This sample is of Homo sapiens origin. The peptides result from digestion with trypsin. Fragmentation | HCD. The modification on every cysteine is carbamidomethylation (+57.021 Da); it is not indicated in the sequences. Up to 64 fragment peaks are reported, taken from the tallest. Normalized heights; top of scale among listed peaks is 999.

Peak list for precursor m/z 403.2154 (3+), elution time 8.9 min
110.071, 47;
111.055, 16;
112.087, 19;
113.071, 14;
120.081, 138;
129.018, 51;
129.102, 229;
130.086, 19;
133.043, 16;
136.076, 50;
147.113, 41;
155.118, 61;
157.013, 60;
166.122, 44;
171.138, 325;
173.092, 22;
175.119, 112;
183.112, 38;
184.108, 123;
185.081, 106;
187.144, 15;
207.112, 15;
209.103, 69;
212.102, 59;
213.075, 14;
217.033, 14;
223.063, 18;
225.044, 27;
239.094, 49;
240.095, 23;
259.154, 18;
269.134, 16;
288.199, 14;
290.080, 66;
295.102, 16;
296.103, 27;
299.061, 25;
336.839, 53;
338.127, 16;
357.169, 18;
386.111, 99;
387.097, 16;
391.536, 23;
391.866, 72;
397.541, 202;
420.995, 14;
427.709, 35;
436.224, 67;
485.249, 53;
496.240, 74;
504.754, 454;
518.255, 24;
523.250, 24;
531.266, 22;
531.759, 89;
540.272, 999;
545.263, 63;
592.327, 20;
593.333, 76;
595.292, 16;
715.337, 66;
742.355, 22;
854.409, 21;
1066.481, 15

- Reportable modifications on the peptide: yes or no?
  No, nothing to report.

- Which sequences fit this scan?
  KAHRTEFYR
Confidence: 99%

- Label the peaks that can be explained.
    110.071 Imm-H
  112.087 Imm-R-NH3
  120.081 Imm-F
  136.076 Imm-Y
  175.119 y(1)
  183.112 b(2)-NH3
  209.103 int AH
  336.839 y(7)^3
  397.541 precursor-NH3^3
  427.709 y(6)-NH3^2
  436.224 y(6)^2
  485.249 y(3)
  496.240 y(7)-NH3^2
  504.754 y(7)^2
  531.266 y(8)-H2O^2
  531.759 y(8)-NH3^2
  540.272 y(8)^2
  715.337 y(5)
  854.409 y(6)-NH3